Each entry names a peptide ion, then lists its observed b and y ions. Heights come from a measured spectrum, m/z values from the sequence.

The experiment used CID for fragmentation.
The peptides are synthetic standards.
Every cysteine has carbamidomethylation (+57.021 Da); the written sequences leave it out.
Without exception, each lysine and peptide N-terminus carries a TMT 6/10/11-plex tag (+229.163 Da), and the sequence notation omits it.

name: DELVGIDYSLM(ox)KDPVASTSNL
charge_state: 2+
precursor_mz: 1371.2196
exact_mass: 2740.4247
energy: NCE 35
mz: [474.240, 587.324, 592.294, 686.392, 743.414, 788.415, 856.498, 885.961, 903.442, 920.002, 943.474, 971.525, 977.516, 1026.042, 1028.527, 1075.576, 1078.061, 1111.095, 1134.588, 1154.611, 1199.125, 1205.135, 1221.620, 1248.651, 1260.700, 1305.672, 1334.704, 1407.735, 1481.740, 1520.819, 1607.851, 1770.915, 1838.997, 1885.941, 1954.024]
rel_int: [0.23, 0.35, 0.03, 0.40, 0.29, 0.31, 0.27, 0.01, 0.03, 0.15, 0.01, 1.00, 0.87, 0.04, 0.01, 0.19, 0.01, 0.31, 0.16, 0.12, 0.07, 0.15, 0.12, 0.11, 0.15, 0.17, 0.08, 0.05, 0.05, 0.04, 0.07, 0.27, 0.05, 0.11, 0.36]
label: ["b2", "b3", "y6", "b4", "b5", "y8", "b6", "y14++", "y9", "b12++", "y15++", "b7", "b13++", "b14++", "y17++", "b15++", "y18++", "b16++", "b8", "b17++", "y20++", "b18++", "b9", "b19++", "y10", "b20++", "b10", "y11", "b11", "y12", "y13", "y14", "b12", "y15", "b13"]

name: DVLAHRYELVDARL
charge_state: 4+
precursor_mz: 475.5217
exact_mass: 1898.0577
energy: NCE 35
mz: [237.637, 287.171, 288.203, 307.854, 343.713, 345.197, 359.240, 362.208, 383.226, 405.222, 408.235, 424.567, 442.917, 444.266, 448.246, 461.277, 485.940, 514.282, 518.963, 537.961, 542.809, 557.350, 567.817, 573.336, 589.995, 607.330, 628.387, 636.346, 663.872, 671.865, 686.420, 713.406, 728.407, 770.920]
rel_int: [0.01, 0.03, 0.02, 0.02, 0.02, 0.13, 0.74, 0.04, 0.02, 0.46, 0.01, 0.20, 0.71, 0.23, 0.10, 0.09, 0.01, 0.79, 0.20, 0.01, 0.03, 0.17, 0.10, 0.15, 0.05, 0.42, 0.09, 0.40, 1.00, 0.44, 0.04, 0.06, 0.01, 0.01]
label: ["y4++", "y5++", "y2", "b6+++", "y6++", "b1", "y3", "b7+++", "b5++", "b8+++", "y7++", "y10+++", "b9+++", "b2", "y11+++", "b6++", "y12+++", "b11+++", "y13+++", "b12+++", "b7++", "b3", "y9++", "y5", "b13+++", "b8++", "b4", "y10++", "b9++", "y11++", "y6", "b10++", "y12++", "b11++"]

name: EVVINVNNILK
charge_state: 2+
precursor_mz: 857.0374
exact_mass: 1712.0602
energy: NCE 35
mz: [359.213, 376.276, 458.281, 489.360, 557.350, 602.444, 670.434, 716.487, 784.477, 830.530, 883.545, 929.598, 997.588, 1043.641, 1111.631, 1156.725, 1224.715, 1255.794, 1337.799, 1354.862]
rel_int: [0.52, 0.45, 0.69, 0.43, 1.00, 0.15, 0.70, 0.19, 0.53, 0.57, 0.41, 0.30, 0.16, 0.91, 0.22, 0.75, 0.32, 0.47, 0.34, 0.27]
label: ["b1", "y1", "b2", "y2", "b3", "y3", "b4", "y4", "b5", "y5", "b6", "y6", "b7", "y7", "b8", "y8", "b9", "y9", "b10", "y10"]

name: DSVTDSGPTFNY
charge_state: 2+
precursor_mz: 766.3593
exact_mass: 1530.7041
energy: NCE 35
mz: [296.124, 345.197, 432.229, 443.193, 531.298, 544.240, 632.345, 641.293, 698.314, 747.372, 785.346, 834.404, 891.426, 900.373, 1001.421, 1089.526, 1187.521, 1236.595, 1350.637]
rel_int: [0.34, 0.03, 0.05, 0.12, 0.42, 0.03, 0.32, 0.27, 0.37, 0.34, 0.17, 0.51, 0.49, 0.14, 0.19, 0.32, 0.03, 1.00, 0.02]
label: ["y2", "b1", "b2", "y3", "b3", "y4", "b4", "y5", "y6", "b5", "y7", "b6", "b7", "y8", "y9", "b9", "y11", "b10", "b11"]

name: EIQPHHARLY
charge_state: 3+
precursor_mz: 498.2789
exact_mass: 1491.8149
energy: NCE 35
mz: [182.081, 295.165, 330.185, 359.213, 398.714, 417.737, 447.241, 451.266, 472.297, 486.267, 521.785, 522.303, 567.812, 599.836, 600.355, 656.378, 659.362, 697.408, 796.421, 834.467, 893.474]
rel_int: [0.04, 0.03, 0.44, 0.11, 0.09, 0.25, 0.26, 0.05, 0.44, 0.13, 0.03, 0.53, 0.04, 0.11, 0.86, 0.14, 1.00, 0.03, 0.11, 0.23, 0.10]
label: ["y1", "y2", "y5++", "b1", "y6++", "b5++", "y7++", "y3", "b2", "b6++", "b7++", "y4", "y9++", "b8++", "b3", "b9++", "y5", "b4", "y6", "b5", "y7"]

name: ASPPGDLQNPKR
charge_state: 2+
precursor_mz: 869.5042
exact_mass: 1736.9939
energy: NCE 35
mz: [301.207, 388.239, 485.292, 492.811, 532.377, 582.345, 627.362, 629.430, 639.366, 675.888, 719.404, 743.473, 754.393, 782.448, 984.615, 995.536, 1099.642, 1109.579, 1156.664, 1253.716, 1350.769, 1437.801, 1563.890]
rel_int: [0.11, 0.30, 0.01, 0.20, 0.01, 0.01, 0.09, 0.13, 0.03, 0.60, 0.31, 0.05, 0.85, 0.13, 1.00, 0.05, 0.04, 0.11, 0.05, 0.13, 0.44, 0.17, 0.07]
label: ["b1", "b2", "b3", "y6++", "y2", "b4", "y9++", "y3", "b5", "y10++", "y11++", "y4", "b6", "b11++", "y6", "b8", "y7", "b9", "y8", "y9", "y10", "y11", "b11"]

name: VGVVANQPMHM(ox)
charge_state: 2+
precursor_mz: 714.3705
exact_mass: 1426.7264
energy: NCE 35
mz: [303.112, 329.239, 386.260, 485.328, 531.205, 584.397, 631.847, 655.434, 769.477, 897.536, 1125.629]
rel_int: [0.25, 0.12, 0.25, 0.25, 0.38, 0.38, 0.75, 0.38, 0.25, 1.00, 0.25]
label: ["y2", "b1", "b2", "b3", "y4", "b4", "b10++", "b5", "b6", "b7", "b9"]

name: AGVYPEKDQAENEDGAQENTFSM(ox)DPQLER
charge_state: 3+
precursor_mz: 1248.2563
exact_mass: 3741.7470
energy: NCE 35
mz: [358.229, 457.297, 620.361, 642.357, 659.874, 723.903, 757.384, 823.943, 846.456, 880.965, 904.419, 927.402, 945.486, 991.451, 991.923, 1002.999, 1031.510, 1067.029, 1113.466, 1131.058, 1138.520, 1148.985, 1195.579, 1203.714, 1213.014, 1252.601, 1303.125, 1318.741, 1353.610, 1376.659, 1420.175, 1446.799, 1449.156, 1482.653, 1493.693, 1551.206, 1562.204, 1610.712, 1643.736, 1646.879, 1681.749, 1720.304, 1721.781, 1738.770, 1784.825, 1853.797]
rel_int: [0.02, 0.06, 0.07, 0.80, 0.23, 0.05, 0.02, 0.06, 0.04, 0.05, 0.02, 0.02, 0.12, 0.06, 0.01, 1.00, 0.02, 0.06, 0.01, 0.08, 0.03, 0.02, 0.14, 0.03, 0.02, 0.02, 0.04, 0.09, 0.08, 0.04, 0.04, 0.03, 0.01, 0.03, 0.02, 0.83, 0.04, 0.03, 0.03, 0.04, 0.02, 0.01, 0.02, 0.28, 0.06, 0.03]
label: ["b2", "b3", "b4", "y5", "b8++", "b9++", "y6", "b11++", "b6", "b12++", "y7", "y16++", "b13++", "y8", "y17++", "b14++", "b15++", "b16++", "y19++", "b17++", "y9", "y20++", "b18++", "b7", "y21++", "b19++", "b20++", "b8", "y11", "b21++", "b22++", "b9", "y23++", "y12", "b23++", "b24++", "y25++", "y13", "y26++", "b11", "y14", "b27++", "y28++", "y15", "b28++", "y16"]

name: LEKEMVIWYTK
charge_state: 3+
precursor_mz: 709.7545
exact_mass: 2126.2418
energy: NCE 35
mz: [376.276, 415.281, 472.297, 477.323, 479.802, 545.323, 594.857, 640.387, 651.399, 744.438, 825.970, 826.466, 828.483, 829.555, 876.494, 893.005, 939.550, 1038.619, 1169.659, 1188.706, 1301.790]
rel_int: [0.14, 0.03, 0.06, 0.28, 0.14, 0.31, 0.92, 0.44, 1.00, 0.47, 0.19, 0.61, 0.08, 0.06, 0.08, 0.08, 0.22, 0.06, 0.03, 0.06, 0.06]
label: ["y1", "b3++", "b2", "y2", "b4++", "b5++", "b6++", "y3", "b7++", "b8++", "b9++", "y4", "y9++", "b3", "b10++", "y10++", "y5", "y6", "y7", "b6", "b7"]

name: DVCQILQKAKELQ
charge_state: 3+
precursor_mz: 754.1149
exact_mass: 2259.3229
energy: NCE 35
mz: [345.197, 444.266, 587.882, 604.296, 651.911, 708.453, 722.423, 732.355, 746.461, 757.942, 764.995, 817.498, 829.024, 845.439, 909.040, 936.571, 958.523, 1001.092, 1057.634, 1086.582, 1174.756, 1302.815, 1415.899]
rel_int: [0.43, 0.22, 0.26, 0.17, 0.30, 0.74, 0.87, 0.48, 0.17, 0.09, 0.17, 0.61, 0.26, 0.43, 0.52, 0.09, 1.00, 0.13, 0.13, 0.17, 0.13, 0.09, 0.09]
label: ["b1", "b2", "y6++", "b3", "y7++", "y8++", "b8++", "b4", "y4", "b9++", "y9++", "y5", "y10++", "b5", "y11++", "b10++", "b6", "b11++", "b12++", "b7", "y6", "y7", "y8"]

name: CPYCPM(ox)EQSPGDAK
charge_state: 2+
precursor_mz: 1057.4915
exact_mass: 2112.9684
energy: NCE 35
mz: [390.201, 447.313, 650.317, 716.414, 803.446, 810.348, 862.895, 1183.478, 1304.635, 1311.537, 1398.569, 1464.666, 1667.670, 1724.782]
rel_int: [0.30, 1.00, 0.20, 0.60, 0.30, 0.40, 0.20, 0.10, 0.30, 0.10, 0.20, 0.10, 0.60, 0.20]
label: ["b1", "y2", "b3", "y5", "y6", "b4", "y13++", "b7", "y10", "b8", "b9", "y11", "b12", "y13"]

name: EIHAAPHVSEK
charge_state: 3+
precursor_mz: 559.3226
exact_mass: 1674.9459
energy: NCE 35
mz: [305.182, 340.700, 346.213, 359.213, 376.276, 414.742, 424.745, 463.269, 472.297, 493.274, 498.787, 505.318, 534.306, 542.809, 586.325, 592.350, 602.835, 609.356, 650.846, 659.377, 680.393, 691.419, 751.430, 828.478, 848.483, 925.530]
rel_int: [0.15, 0.10, 0.01, 0.05, 0.34, 0.12, 0.06, 0.69, 0.07, 0.76, 0.07, 0.15, 0.07, 0.51, 0.09, 0.85, 0.03, 0.11, 0.05, 0.06, 0.20, 0.55, 1.00, 0.09, 0.01, 0.10]
label: ["b3++", "b4++", "y4++", "b1", "y1", "y5++", "b6++", "y6++", "b2", "b7++", "y7++", "y2", "y8++", "b8++", "b9++", "y3", "y9++", "b3", "b10++", "y10++", "b4", "y4", "b5", "y5", "b6", "y6"]